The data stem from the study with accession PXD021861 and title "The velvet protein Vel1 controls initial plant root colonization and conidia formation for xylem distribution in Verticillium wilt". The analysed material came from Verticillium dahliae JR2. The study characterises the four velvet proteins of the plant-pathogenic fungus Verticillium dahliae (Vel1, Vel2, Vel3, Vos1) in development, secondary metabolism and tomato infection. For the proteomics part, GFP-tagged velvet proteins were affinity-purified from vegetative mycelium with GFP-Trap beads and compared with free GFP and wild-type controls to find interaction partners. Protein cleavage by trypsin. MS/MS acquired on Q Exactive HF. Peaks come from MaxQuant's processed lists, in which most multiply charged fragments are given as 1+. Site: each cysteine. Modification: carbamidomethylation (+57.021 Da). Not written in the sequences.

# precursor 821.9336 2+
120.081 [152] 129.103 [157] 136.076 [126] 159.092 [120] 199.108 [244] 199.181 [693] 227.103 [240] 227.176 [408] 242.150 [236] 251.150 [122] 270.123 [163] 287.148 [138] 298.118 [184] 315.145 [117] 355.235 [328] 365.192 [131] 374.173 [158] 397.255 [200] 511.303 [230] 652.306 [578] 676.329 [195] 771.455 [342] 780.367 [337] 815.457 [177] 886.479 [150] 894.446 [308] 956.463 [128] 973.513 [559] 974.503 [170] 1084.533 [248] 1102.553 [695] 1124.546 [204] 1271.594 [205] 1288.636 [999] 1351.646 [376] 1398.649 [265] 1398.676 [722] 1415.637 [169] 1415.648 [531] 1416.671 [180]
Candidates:
- ILQWESDFLNHLK, very strong
Modified residues: none | Elemental formula: C77H115N19O21 | Theoretical neutral mass: 1641.8515 Da | Mass error: +0.7 ppm | Intensity explained: 56% | Species: Verticillium dahliae | Neutral mass: 1641.853 Da
Ion assignments:
* 120.08 = immonium F
* 129.10 = y1-H2O
* 159.09 = immonium W
* 199.18 = a2
* 227.18 = b2
* 242.15 = internal LQ
* 251.15 = internal HL
* 287.15 = internal QW-CO
* 315.15 = internal QW
* 355.24 = b3
* 365.19 = internal LNH
* 397.26 = y3
* 511.30 = y4
* 771.46 = y6
* 886.48 = y7
* 973.51 = y8
* 1102.55 = y9
* 1288.64 = y10
* 1398.68 = y11-H2O